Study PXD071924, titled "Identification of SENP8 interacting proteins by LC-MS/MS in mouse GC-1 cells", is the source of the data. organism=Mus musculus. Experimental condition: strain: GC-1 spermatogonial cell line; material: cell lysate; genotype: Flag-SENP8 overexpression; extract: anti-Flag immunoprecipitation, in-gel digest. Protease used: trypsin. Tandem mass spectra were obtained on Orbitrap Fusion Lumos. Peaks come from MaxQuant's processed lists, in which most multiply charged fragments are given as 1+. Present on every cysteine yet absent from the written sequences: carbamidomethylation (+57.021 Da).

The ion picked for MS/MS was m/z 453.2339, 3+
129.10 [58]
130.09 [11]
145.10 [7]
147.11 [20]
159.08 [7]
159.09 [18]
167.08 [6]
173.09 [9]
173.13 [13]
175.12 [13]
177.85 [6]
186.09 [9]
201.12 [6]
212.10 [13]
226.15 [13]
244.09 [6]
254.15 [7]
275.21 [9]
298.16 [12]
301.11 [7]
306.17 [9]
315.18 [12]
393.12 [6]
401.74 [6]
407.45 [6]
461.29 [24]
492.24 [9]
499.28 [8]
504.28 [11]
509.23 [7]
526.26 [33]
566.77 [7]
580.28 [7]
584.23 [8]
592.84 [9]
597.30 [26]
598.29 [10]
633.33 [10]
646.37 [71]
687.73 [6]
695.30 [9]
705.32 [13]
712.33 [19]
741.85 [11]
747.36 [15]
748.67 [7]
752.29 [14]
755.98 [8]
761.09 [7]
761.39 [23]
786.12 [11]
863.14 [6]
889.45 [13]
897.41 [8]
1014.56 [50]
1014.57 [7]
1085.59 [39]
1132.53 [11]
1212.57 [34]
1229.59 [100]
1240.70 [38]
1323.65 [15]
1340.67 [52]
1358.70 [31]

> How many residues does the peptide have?
12 amino acid residues.

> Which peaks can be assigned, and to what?
ion	m/z
y11	1229.59
y5	646.37
y1-H2O	129.10
y11-NH3	1212.57
b5	526.26
b6	597.30
y3	461.29
y6	761.39
y1	147.11
b7	712.33
imm(W)	159.09
b2	226.15
y8	889.45
internal PN	212.10
y5-NH3^2	315.18
y10	1132.53
y1-NH3	130.09
b7-NH3	695.30
y2	275.21
internal GQ	186.09
b9	897.41
internal PNEGAD	584.23
y10^2	566.77
b5-NH3	509.23
b6-NH3	580.28
internal NEG	301.11
internal NE	244.09

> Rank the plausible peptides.
1) KPNEGADGQWKK	confident

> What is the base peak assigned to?
The peak at m/z 1229.59 comes from y11, that is, the last 11 residues (PNEGADGQWKK), charge 1+.